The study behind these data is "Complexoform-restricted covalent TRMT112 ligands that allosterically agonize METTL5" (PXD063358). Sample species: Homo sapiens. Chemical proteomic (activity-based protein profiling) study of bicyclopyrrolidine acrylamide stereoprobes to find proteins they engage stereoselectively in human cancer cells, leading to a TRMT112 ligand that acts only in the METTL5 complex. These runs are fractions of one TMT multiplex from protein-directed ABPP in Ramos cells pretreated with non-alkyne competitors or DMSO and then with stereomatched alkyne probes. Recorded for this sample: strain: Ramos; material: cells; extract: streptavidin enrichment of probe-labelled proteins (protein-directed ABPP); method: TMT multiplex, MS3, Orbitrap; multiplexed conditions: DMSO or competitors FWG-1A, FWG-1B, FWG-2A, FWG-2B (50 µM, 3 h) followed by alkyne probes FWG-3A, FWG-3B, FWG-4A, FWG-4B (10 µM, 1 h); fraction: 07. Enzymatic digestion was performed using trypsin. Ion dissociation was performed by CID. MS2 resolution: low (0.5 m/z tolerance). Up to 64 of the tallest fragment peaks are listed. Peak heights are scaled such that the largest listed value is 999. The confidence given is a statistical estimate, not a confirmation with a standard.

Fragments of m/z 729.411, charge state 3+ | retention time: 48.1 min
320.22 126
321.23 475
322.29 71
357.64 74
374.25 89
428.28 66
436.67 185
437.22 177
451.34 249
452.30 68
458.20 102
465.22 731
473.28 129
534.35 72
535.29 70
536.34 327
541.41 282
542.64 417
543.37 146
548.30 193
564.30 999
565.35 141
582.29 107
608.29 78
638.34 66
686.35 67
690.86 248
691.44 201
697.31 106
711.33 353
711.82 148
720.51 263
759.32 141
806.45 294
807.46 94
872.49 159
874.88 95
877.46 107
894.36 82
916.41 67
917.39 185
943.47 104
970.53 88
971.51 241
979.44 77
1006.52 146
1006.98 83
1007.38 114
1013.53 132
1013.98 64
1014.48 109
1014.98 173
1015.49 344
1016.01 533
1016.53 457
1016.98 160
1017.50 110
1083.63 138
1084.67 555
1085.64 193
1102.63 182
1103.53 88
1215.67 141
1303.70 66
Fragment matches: 458.20 y4, 1084.67 y7 +PPK[TMTpro], 542.64 y7^2, 1215.67 y8 +M, 608.29 y8^2, 877.46 y13^2, 548.30 b2 +[TMTpro]-EN, 759.32 b4 +PN, 872.49 b5 +L, 971.51 b6 +V, 1102.63 b7 +M, 1006.52 b13^2, 970.53 y6-NH3, 1085.64 y7+i, 1103.53 b7+i
Candidates: {"[TMTpro]-ENPNLVMPPK[TMTpro]PADR": 0.99}
Mods: a TMTpro tag on the N-terminus and a TMTpro tag on K10
From protein: Protein flightless-1 homolog (FLII, Q13045)
Organism: Homo sapiens
Measured neutral mass: 2185.211 Da
Order not fixed by the main ion series: P3-N4, P8-K10, P11-D13